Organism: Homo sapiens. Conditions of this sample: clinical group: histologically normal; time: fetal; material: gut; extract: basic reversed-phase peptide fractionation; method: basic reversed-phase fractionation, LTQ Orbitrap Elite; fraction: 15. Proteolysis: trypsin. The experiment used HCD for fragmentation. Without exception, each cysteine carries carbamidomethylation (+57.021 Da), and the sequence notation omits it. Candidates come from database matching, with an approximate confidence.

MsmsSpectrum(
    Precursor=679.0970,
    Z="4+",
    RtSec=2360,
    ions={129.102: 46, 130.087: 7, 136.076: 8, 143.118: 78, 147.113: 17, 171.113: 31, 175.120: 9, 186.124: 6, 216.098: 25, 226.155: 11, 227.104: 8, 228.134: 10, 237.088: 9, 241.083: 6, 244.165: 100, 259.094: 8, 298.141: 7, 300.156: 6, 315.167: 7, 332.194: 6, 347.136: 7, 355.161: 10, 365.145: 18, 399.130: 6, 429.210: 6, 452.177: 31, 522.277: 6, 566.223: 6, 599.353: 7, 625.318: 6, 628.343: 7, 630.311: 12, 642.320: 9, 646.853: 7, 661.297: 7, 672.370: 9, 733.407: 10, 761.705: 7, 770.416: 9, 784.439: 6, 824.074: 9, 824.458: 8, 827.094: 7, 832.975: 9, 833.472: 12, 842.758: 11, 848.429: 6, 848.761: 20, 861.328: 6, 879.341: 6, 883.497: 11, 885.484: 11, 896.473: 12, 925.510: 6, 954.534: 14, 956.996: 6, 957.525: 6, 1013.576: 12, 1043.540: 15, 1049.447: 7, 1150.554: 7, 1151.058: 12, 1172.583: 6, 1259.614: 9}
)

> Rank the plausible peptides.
{"AVEEEDKM[Oxidation]TPEQLAIKNVGKQDPK": "99%"}

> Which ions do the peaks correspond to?
* 129.10 = y1-H2O
* 130.09 = y1-NH3
* 143.12 = a2
* 147.11 = y1
* 171.11 = b2
* 186.12 = internal GK
* 226.16 = y2-H2O
* 227.10 = internal PE
* 241.08 = internal EE-H2O
* 244.17 = y2
* 259.09 = internal EE
* 300.16 = b3
* 355.16 = internal PEQ
* 429.21 = internal GKQD
* 599.35 = y11 2+
* 672.37 = y6
* 784.44 = y14 2+
* 824.07 = b22 3+
* 824.46 = y15-NH3 2+
* 832.98 = y15 2+
* 833.47 = y15 2+ isotope
* 848.43 = y22 3+
* 883.50 = y16 2+
* 885.48 = y8
* 1013.58 = y9
* 1049.45 = b9